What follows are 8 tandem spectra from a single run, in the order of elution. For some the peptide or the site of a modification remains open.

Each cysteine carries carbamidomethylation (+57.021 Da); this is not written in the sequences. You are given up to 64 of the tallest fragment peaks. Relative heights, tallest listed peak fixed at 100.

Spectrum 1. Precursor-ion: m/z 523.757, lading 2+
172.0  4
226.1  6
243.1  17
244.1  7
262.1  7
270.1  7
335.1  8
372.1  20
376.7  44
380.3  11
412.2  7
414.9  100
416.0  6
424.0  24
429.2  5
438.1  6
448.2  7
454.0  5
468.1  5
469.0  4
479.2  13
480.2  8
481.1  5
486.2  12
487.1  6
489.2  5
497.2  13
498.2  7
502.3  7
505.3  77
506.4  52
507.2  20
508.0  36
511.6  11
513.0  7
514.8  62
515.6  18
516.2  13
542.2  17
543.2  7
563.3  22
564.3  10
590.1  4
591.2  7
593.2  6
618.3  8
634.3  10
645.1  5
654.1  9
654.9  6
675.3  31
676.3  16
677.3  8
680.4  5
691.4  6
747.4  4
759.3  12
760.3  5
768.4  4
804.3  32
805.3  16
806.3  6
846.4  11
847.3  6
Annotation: 335.1 (y2 +CR) | 448.2 (y3 +L) | 505.3 (y4 +G) | 618.3 (y5 +I) | 675.3 (y6 +G) | 804.3 (y7 +Q(+0.98)) | 172.0 (b2 +NG) | 243.1 (b3 +A) | 372.1 (b4 +Q(+0.98)) | 429.2 (b5 +G) | 542.2 (b6 +I) | 226.1 (b3-NH3) | 412.2 (b5-NH3) | 514.8 (precursor-H2O++) | 543.2 (b6 isotope) | 676.3 (y6 isotope) | 805.3 (y7 isotope)
Proposed peptide: NGAQ(+0.98)GIGLCR
Reliability: probable, 85%
Next best: N(+0.98)GAQGIGLCR [unlikely, 15%]
The fragments leave the site open.
Calculated mass: 1045.4975 Da
Share of listed intensity explained: 36%
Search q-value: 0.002
Observed mass: 1045.499 Da
Residues whose order the peaks leave open: N1-G2, C9-R10

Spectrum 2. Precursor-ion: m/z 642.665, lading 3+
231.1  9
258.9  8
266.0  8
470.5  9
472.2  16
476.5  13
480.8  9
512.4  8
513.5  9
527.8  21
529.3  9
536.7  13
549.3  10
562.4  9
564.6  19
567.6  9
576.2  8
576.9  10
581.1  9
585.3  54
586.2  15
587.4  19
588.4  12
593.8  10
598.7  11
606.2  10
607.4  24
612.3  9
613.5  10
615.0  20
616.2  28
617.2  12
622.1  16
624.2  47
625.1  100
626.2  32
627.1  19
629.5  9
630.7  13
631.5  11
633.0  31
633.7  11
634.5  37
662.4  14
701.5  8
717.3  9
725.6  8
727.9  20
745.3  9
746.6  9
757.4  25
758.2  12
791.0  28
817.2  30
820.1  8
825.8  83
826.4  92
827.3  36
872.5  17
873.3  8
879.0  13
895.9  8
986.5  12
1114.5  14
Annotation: 472.2 (y4) | 587.4 (y5 +D) | 757.4 (y7 +GL) | 872.5 (y8 +N(+0.98)) | 986.5 (y9 +N) | 529.3 (y10++ +A) | 1114.5 (y11 +G) | 825.8 (y16++) | 527.8 (b10++) | 585.3 (b11++ +N(+0.98)) | 727.9 (b14++ +GLD) | 820.1 (b16++ +IA) | 258.9 (b2-NH3) | 576.2 (b11-H2O++ or a5) | 758.2 (y7 isotope)
Proposed peptide: FKAEQAHGANN(+0.98)GLDIALR
Reliability: probable, 95%
Next best: none
Calculated mass: 1924.9755 Da
Share of listed intensity explained: 27%
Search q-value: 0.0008
Observed mass: 1924.973 Da
Residues whose order the peaks leave open: F1-K2, A3-H7, G12-L13, I15-A16, L17-R18

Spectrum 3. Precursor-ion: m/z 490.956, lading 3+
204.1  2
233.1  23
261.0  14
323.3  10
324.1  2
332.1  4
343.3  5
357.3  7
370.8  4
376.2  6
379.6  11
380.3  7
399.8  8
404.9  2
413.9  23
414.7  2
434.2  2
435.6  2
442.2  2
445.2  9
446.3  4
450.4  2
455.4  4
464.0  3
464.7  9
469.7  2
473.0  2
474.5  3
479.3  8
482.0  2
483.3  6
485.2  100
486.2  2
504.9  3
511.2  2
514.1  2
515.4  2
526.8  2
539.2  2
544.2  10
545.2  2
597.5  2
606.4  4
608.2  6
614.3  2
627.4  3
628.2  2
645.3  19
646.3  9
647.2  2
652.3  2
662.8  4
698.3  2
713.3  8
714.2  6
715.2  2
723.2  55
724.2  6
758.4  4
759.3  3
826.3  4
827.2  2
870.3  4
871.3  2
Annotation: 445.2 (y4) | 544.2 (y5 +V) | 645.3 (y6 +T) | 323.3 (y6++) | 758.4 (y7 +L) | 379.6 (y7++) | 442.2 (b4) | 614.3 (b6 +N(+0.98)G) | 713.3 (b7 +V) | 357.3 (b7++) | 413.9 (b8++ +L) | 464.7 (b9++ +T) | 662.8 (b13++) | 539.2 (b5-H2O) | 485.2 (precursor-H2O+++) | 545.2 (y5 isotope) | 646.3 (y6 isotope)
Proposed peptide: AKLEN(+0.98)GVLTVNLAK
Reliability: probable, 95%
Next best: none
Calculated mass: 1469.8453 Da
Share of listed intensity explained: 49%
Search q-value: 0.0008
Observed mass: 1469.846 Da
Residues whose order the peaks leave open: A1-E4, N5-G6, N11-A13

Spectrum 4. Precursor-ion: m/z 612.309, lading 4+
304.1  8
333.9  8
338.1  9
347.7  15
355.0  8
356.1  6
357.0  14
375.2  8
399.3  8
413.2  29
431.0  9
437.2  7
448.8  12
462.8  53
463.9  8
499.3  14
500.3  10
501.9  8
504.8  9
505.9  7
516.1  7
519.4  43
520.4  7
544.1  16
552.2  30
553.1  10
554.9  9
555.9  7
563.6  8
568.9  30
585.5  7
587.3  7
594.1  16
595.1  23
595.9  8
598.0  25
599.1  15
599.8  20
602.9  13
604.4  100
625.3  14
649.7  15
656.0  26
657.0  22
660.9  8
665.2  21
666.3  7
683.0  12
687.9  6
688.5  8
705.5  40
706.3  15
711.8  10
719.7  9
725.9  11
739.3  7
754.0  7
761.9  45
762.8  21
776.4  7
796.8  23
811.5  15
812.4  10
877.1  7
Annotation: 304.1 (y2 +ER) | 656.0 (y12++) | 705.5 (y13++ +V) | 761.9 (y14++ +I) | 811.5 (y15++ +V) | 877.1 (y16++ +M) | 347.7 (b6++) | 413.2 (b7++ +M) | 462.8 (b8++ +V) | 519.4 (b9++ +I) | 568.9 (b10++ +V) | 625.3 (b11++ +I) | 660.9 (b12++ +A) | 754.0 (b14++ +EG)
Proposed peptide: LRDN(+0.98)GHMVIVIAEGAGEHLEER
Reliability: probable, 95%
Next best: none
Calculated mass: 2445.2071 Da
Share of listed intensity explained: 33%
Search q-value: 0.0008
Observed mass: 2445.207 Da
Residues whose order the peaks leave open: L1-H6, E13-G14, A15-E20, E21-R22

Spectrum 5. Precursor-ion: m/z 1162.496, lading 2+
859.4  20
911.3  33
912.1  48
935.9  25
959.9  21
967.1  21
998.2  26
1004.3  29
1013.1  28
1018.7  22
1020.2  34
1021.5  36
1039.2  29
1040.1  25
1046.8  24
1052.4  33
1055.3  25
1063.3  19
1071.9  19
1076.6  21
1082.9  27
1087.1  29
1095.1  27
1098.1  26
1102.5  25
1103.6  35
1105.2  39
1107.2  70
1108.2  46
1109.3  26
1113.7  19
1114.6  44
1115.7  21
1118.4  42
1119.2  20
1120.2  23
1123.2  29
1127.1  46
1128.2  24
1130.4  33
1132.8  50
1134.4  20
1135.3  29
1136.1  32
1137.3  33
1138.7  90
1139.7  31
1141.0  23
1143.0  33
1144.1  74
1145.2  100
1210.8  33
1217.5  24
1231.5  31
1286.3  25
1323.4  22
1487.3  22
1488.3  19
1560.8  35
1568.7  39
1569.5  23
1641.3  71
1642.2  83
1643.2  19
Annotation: 1020.2 (y8) | 1107.2 (y9 +S) | 1105.2 (y18++) | 1108.2 (y9 isotope)
Proposed peptide: GGDTIWGDLDWSPEEDYDPR as its M+1 isotope
Reliability: possible, 50%
Next best: something else [possible, 50%]
Observed mass: 2322.977 Da (M+1 peak)

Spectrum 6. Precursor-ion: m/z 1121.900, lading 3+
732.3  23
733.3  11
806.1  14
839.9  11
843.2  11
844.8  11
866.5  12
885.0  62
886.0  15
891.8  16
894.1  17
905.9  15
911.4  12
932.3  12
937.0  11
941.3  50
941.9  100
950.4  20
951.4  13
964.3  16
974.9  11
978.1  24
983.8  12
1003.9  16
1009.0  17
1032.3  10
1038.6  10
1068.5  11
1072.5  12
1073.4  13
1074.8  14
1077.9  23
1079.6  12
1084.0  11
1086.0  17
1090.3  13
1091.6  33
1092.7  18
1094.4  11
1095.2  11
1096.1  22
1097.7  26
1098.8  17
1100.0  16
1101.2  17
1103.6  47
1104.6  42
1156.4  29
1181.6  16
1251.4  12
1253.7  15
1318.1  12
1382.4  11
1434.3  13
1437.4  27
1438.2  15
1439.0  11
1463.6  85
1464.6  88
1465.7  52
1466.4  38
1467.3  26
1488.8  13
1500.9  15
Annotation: 1463.6 (y13) | 894.1 (b18++) | 885.0 (b18-H2O++) | 1464.6 (y13 isotope)
Proposed peptide: LALAEDSADRGDVTSLATIPSNMEVEAQFLAK as its M+1 isotope
Reliability: possible, 45%
Next best: something else [possible, 55%]
Observed mass: 3362.678 Da (M+1 peak)

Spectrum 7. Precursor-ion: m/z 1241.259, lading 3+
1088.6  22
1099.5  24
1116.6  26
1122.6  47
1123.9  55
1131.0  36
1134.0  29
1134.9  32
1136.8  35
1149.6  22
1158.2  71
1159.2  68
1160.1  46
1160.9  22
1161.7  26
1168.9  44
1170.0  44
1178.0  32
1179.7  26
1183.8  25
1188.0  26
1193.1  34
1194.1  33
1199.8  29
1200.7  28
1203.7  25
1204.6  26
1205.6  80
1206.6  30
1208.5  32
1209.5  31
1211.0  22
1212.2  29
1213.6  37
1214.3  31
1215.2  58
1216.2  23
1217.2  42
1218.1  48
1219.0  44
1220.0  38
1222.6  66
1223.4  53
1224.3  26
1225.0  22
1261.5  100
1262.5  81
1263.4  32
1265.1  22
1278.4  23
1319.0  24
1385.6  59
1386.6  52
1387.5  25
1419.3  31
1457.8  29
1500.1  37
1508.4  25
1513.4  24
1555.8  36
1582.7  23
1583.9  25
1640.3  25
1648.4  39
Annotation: 1385.6 (y12) | 1419.3 (y25++) | 1582.7 (y28++ +DVL) | 1168.9 (b21++) | 1088.6 (y19++ or y9) | 1386.6 (y12 isotope)
Proposed peptide: VMTILDVLSNHSVDEEYLGQAPEASWEEEPAIK with a sodium ion in place of a proton (+21.982 Da); the site is not settled
Reliability: possible, 40%
Next best: something else [possible, 60%]
Observed mass: 3720.755 Da

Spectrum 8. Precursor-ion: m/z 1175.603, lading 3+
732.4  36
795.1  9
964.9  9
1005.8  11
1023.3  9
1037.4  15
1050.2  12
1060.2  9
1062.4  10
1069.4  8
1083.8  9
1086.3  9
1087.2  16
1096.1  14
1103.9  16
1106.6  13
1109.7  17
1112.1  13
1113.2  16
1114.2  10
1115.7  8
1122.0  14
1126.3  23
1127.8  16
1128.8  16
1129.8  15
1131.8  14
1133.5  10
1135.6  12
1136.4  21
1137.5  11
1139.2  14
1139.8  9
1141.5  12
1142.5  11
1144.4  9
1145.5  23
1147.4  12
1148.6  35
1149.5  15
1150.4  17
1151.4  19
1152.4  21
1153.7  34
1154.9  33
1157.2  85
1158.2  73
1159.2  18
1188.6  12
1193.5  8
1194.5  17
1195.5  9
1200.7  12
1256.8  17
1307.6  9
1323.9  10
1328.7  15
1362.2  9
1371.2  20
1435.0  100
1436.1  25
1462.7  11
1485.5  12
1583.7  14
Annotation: 1462.7 (y15) | 732.4 (y15++) | 1005.8 (y20++) | 1062.4 (y21++ +I) | 1135.6 (y22++ +F) | 1256.8 (y24++ +LE) | 1435.0 (y28++) | 1157.2 (b22-H2O++) | 1583.7 (y31++ or b15-H2O)
Proposed peptide: EEVNAIGAEVLEFISDCGKPTAPAPAAIVACVPK as its M+1 isotope
Reliability: possible, 40%
Next best: something else [possible, 60%]
Observed mass: 3523.787 Da (M+1 peak)

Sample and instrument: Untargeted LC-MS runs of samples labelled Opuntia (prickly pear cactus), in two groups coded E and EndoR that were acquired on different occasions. The digesting enzyme was trypsin. Fragmentation by CID. Expect fragment mass errors of up to 0.5 m/z.